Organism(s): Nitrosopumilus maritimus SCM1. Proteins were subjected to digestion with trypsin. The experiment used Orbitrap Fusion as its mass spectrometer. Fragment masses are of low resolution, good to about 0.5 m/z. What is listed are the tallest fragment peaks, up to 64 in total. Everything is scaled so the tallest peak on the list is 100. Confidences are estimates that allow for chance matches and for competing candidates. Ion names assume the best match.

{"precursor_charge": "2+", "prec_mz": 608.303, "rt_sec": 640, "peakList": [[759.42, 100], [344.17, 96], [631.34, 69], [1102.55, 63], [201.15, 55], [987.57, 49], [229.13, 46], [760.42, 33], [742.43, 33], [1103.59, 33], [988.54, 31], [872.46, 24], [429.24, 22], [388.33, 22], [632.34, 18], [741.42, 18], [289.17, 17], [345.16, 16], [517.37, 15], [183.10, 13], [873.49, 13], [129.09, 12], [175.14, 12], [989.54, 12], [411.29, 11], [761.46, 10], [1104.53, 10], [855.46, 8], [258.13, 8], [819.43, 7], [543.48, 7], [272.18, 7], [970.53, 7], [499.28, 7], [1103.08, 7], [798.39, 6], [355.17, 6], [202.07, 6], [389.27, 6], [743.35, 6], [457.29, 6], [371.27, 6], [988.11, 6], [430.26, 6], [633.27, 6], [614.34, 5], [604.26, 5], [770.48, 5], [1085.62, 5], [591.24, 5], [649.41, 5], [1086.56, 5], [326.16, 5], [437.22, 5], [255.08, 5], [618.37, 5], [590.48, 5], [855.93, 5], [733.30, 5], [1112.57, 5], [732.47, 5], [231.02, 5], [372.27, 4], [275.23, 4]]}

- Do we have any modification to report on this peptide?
  No.

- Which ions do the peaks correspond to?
  y(1) (175.14), a(2) (201.15), b(2) (229.13), y(2)-17 (272.18), y(2) (289.17), b(3)-18 (326.16), b(3) (344.17), y(3) (388.33), y(3)+i (389.27), a(4) (429.24), b(4) (457.29), y(4)-18 (499.28), y(4) (517.37), y(5)-17 (614.34), y(5) (631.34), y(5)+i (632.34), y(6)-18 (741.42), y(6) (759.42), y(6)+i (760.42), y(7)-17 (855.46), y(7) (872.46), y(7)+i (873.49), y(8)-17 (970.53), y(8) (987.57), y(9) (1102.55)

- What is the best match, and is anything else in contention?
    IDDIQNEVNR, 0.99

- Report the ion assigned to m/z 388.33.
  m/z 388.33 is y(3): the last 3 residues (VNR), charge 1+.

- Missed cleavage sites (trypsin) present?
  Missed sites: 0.

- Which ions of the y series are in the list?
  y1, y2, y3, y4, y5, y6, y7, y8 and y9.

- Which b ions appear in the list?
  b2, b3 and b4.